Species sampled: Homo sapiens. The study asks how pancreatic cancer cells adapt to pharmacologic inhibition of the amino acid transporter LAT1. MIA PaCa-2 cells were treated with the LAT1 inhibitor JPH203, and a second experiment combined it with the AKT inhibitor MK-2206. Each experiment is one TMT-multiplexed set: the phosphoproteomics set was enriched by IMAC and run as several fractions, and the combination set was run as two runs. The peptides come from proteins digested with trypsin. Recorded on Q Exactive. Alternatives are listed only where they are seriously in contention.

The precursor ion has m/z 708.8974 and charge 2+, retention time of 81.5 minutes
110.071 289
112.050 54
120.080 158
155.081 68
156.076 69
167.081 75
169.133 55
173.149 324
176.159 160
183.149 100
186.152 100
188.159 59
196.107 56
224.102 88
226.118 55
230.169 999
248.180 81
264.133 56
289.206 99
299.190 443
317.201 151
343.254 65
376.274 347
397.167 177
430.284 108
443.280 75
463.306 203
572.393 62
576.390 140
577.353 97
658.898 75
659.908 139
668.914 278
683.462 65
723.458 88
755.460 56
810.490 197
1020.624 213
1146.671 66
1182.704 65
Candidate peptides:
1) [TMT6plex]-S[Phospho]PISFLSK[TMT6plex], very strong
Modifications: a TMT 6/10/11-plex tag on the N-terminus, phosphorylation on S1 and a TMT 6/10/11-plex tag on K8; Monoisotopic mass: 1415.7831 Da; Mass error: -2.0 ppm; Share of listed intensity explained: 44%; Cleavages seen: 6 of 7; Source protein: [F-actin]-monooxygenase MICAL3 (MICAL3, Q7RTP6); Taxon: Homo sapiens; Neutral mass: 1415.780 Da; Residues the ladder does not order: P2-I3
Peak assignments: 120.080 (imm(F)), 230.169 (tag ion), 376.274 (y1), 397.167 (b1), 463.306 (y2), 576.390 (y3), 659.908 (precursor-H3PO4(2+)), 723.458 (y4), 810.490 (y5), 1020.624 (y7)